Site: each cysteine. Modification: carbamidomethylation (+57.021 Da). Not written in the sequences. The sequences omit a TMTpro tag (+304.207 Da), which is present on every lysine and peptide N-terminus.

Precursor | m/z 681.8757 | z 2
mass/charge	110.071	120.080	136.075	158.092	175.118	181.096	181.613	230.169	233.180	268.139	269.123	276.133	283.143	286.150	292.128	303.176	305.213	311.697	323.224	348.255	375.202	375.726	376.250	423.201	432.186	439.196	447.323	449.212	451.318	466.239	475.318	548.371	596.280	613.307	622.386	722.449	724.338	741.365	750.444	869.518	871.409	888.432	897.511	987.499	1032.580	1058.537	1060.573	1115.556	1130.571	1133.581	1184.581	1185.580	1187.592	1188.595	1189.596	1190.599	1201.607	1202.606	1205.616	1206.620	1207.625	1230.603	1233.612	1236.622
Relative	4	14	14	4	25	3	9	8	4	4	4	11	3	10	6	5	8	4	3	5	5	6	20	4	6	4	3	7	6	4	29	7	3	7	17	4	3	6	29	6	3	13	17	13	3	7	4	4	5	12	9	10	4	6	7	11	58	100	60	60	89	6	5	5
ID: AVFQFYQR - 0.99
Mods: only the fixed ones; Calculated mass: 1361.7417 Da; Error: -3.5 ppm; Intensity explained: 35%; Bonds covered: 7 of 7; Precursor neutral mass: 1361.737 Da; Residues whose order the peaks leave open: none
Interpreted peaks:
- immonium F, 120.080
- immonium Y, 136.075
- y1-NH3, 158.092
- y1, 175.118
- y2-NH3, 286.150
- y2, 303.176
- intact tag, 305.213
- a1, 348.255
- VFQ internal, 375.202
- b1, 376.250
- FQF internal, 423.201
- QFY internal, 439.196
- a2, 447.323
- y3-NH3, 449.212
- y3, 466.239
- b2, 475.318
- y4-NH3, 596.280
- y4, 613.307
- b3, 622.386
- a4, 722.449
- y5-NH3, 724.338
- y5, 741.365
- b4, 750.444
- a5, 869.518
- y6-NH3, 871.409
- y6, 888.432
- b5, 897.511
- y7, 987.499
- a6, 1032.580
- b6, 1060.573

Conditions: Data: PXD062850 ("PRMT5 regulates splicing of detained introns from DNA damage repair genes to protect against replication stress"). The sample was obtained from Homo sapiens. Sample details: material: Merkel cell carcinoma cells. Proteins were digested with trypsin. Fragmentation was carried out by HCD, with Orbitrap Eclipse as the instrument.